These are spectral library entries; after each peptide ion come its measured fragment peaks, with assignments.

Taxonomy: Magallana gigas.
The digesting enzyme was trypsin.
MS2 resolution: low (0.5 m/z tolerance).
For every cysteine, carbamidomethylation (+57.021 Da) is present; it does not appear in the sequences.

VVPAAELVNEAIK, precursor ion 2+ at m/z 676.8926
574.37 2 y5
578.03 100 y11++
578.85 2
668.54 1
735.08 4
736.02 2
763.46 4
779.55 2 b8
786.27 1
787.38 1
791.75 7
820.64 2
915.62 1
1093.65 2 b11
1154.69 3 y11
1155.77 2 y11 M+1
1206.67 2
1207.76 1
Reliability: 99%

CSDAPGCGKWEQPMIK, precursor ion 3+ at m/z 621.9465
248.01 4 b2
345.15 4
363.12 10 b3
416.13 4 b4-H2O
434.17 8 b4
459.30 5
477.82 7
488.28 6 y4
500.18 3
506.84 5
535.77 5
540.25 3
550.41 19
557.27 4
558.91 5 y9++
559.99 3
570.10 3
573.31 3
585.85 13
586.76 6
587.39 6
595.44 5
599.34 5
600.43 5
601.41 6
603.48 3
604.35 8
605.23 7
607.27 4
609.48 5
610.44 26
612.63 9
613.48 17
614.42 3
615.84 12
653.45 4
667.44 6 y11++
668.45 4
686.34 10
687.37 5
707.57 3
716.02 100 y12++
716.96 28
717.87 5
722.54 12
723.48 8
727.00 6
736.63 4
745.32 3 y6
746.22 3
751.54 31 y13++
752.47 8
785.61 5
786.43 6
794.01 4
803.46 26
809.06 69 y14++
809.98 22
825.07 12
843.52 3
852.58 12 y15++
853.50 6
857.53 3
931.38 6 y7
Reliability: 99%